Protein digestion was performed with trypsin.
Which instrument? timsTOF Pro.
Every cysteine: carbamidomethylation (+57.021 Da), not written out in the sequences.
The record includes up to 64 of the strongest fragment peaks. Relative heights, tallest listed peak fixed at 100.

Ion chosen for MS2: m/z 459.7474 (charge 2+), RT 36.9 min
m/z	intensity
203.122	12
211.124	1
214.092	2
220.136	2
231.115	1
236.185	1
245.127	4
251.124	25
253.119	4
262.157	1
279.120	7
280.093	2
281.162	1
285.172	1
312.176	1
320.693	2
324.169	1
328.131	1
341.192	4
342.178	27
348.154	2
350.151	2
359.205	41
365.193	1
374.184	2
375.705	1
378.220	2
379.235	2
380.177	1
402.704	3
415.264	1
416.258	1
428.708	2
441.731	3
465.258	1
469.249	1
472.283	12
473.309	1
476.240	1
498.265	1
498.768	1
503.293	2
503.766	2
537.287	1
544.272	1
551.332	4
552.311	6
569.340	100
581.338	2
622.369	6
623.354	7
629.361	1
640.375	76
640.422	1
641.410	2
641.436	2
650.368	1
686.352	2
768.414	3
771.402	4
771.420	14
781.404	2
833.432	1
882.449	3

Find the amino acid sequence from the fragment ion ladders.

The precursor is at m/z 459.7474, its charge is 2+, and its neutral mass is 917.480 Da.

Reading from the C-terminal end, the y series starts at water plus a proton (19.018):
y? 359.205: +340.187 = an unread stretch
y? 472.283: +113.078 = L/I
y? 569.340: +97.057 = P
y? 640.375: +71.035 = A
y? 771.420: +131.045 = M
Beyond the last y ion, up to the whole peptide (MH+): 147.07 = F

b series, N-terminal residue first, counted from a proton (1.007):
b2 279.120: +278.113 = a gap (could be F + M, in either order)
b3 350.151: +71.031 = A

Partial sequence: FMAPL[gap 340.187]. L = Leu or Ile.

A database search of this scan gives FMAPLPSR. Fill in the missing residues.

PSR weighs 340.186, for the gap of 340.187.
Calculated mass 917.479 Da; observed 917.480 Da.

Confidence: 99%
Fragment assignments: y3 +PSR (359.205); y4 +L (472.283); y5 +P (569.340); y5++ (285.172); y6 +A (640.375); y6++ (320.693); y7 +M (771.420); b2 +FM (279.120); b3 +A (350.151); y2-NH3 (245.127); y3-H2O (341.192); y3-NH3 (342.178); y5-H2O (551.332); y5-NH3 (552.311); y6-H2O (622.369); y6-NH3 (623.354); y6-NH3++ (312.176); a2 (251.124); internal-APLP (379.235)